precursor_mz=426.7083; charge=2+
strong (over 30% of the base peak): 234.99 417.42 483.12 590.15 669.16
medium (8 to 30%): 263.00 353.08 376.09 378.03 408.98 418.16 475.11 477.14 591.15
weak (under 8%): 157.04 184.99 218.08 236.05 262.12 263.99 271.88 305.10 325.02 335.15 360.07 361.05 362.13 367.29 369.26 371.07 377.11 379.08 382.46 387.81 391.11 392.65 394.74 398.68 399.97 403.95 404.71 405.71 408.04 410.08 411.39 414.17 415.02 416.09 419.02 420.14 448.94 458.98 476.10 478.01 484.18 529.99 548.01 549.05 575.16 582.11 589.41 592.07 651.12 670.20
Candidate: DFDVASAK
Certainty: almost certain, 99%
PTMs: none
Calculated mass: 851.4025 Da
Precursor error: -0.5 ppm
Backbone bonds with an ion: 4 of 7
From protein: Uncharacterized protein (KP509_06G023000, A0A8T2UM29)
Protein's organism: Ceratopteris richardii
Ion assignments:
| m/z | ion |
|---|---|
| 590.15 | y6 |
| 234.99 | a2 |
| 417.42 | precursor-18^2 |
| 263.00 | b2 |
| 591.15 | y6 13C |
| 376.09 | y4 |
| 475.11 | y5 |
| 378.03 | b3 |
| 477.14 | b4 |
| 305.10 | y3 |
| 360.07 | b3-18 |
| 377.11 | y4 13C |
| 476.10 | y5 13C |
| 379.08 | b3 13C |
| 478.01 | b4 13C |

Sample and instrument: The sample material stems from Ceratopteris richardii. Recorded for this sample: run type: fraction series; material: frond extract; extract: native extract, size exclusion chromatography. The digestion used trypsin. Instrument: Orbitrap Fusion. Low-resolution MS/MS; allow 0.5 m/z on fragment masses.